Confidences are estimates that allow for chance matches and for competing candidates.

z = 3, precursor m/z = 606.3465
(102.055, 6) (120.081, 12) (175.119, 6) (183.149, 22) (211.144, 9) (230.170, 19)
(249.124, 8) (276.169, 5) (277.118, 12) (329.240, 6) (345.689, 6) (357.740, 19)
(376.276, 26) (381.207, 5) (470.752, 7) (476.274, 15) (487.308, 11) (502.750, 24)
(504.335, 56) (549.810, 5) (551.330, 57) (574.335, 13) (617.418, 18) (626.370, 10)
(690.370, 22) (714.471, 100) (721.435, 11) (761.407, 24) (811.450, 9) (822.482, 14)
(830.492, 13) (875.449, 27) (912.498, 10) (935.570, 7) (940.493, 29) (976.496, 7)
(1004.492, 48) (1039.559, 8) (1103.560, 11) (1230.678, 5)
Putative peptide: [TMT6plex]-VM[Oxidation]VDANEVPIQK[TMT6plex] [0.99]
Chemical formula: C74[13C]8H139N17[15N]2O24S
Mass error: +0.4 ppm
Share of listed intensity explained: 70%
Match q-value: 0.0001
Annotated peaks: [(714.471, "y4"), (504.335, "y2"), (1004.492, "b7"), (940.493, "b7-CH4SO"), (875.449, "b6"), (376.276, "y1"), (761.407, "b5"), (183.149, "int PI-CO"), (690.370, "b4"), (230.170, "cleaved tag"), (357.740, "y4^2"), (617.418, "y3"), (476.274, "b2"), (1103.560, "b8"), (487.308, "y2-NH3"), (626.370, "b4-CH4SO"), (811.450, "b6-CH4SO"), (211.144, "int PI"), (1039.559, "b8-CH4SO"), (976.496, "a7"), (102.055, "immonium E"), (329.240, "b1")]

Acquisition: Biological source: Felis catus. Sample details: material: kidney medulla. The proteins were cleaved with trypsin. Recorded on Orbitrap Fusion Lumos.